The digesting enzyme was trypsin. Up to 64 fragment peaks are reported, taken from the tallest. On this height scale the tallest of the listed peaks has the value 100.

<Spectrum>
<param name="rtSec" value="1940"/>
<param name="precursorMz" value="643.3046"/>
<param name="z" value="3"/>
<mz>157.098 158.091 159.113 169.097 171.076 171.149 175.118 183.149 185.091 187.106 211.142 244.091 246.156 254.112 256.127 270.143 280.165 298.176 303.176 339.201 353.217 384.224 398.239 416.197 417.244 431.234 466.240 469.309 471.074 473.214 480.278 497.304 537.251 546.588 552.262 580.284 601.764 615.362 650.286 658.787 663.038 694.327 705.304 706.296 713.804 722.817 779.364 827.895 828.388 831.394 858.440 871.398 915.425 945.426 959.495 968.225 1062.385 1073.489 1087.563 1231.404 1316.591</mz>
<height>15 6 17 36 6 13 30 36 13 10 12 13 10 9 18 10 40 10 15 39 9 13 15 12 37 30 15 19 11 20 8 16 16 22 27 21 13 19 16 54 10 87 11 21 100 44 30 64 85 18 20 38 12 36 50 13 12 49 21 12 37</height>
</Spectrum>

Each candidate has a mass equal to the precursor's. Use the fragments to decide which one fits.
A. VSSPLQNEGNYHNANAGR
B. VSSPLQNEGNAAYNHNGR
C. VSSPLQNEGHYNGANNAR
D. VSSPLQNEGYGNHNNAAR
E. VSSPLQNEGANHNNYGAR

Answer E: VSSPLQNEGANHNNYGAR. The counts of b and y ions that match are 12 for A, 13 for B, 12 for C, 13 for D and 20 for E.

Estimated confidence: confident
Peak annotations:
175.118	y1
246.156	y2
303.176	y3
466.240	y4
580.284	y5
694.327	y6
831.394	y7
416.197	y7^2
945.426	y8
473.214	y8^2
1073.489	y10
537.251	y10^2
601.764	y11^2
1316.591	y12
658.787	y12^2
722.817	y13^2
779.364	y14^2
827.895	y15^2
552.262	y15^3
871.398	y16^2
187.106	b2
158.091	y1-NH3
650.286	y12-NH3^2
713.804	y13-H2O^2
169.097	b2-H2O
256.127	b3-H2O
159.113	a2
157.098	int SP-CO
183.149	int PL-CO
185.091	int SP
211.142	int PL
244.091	int NE
280.165	int SPL-H2O
298.176	int SPL
339.201	int PLQ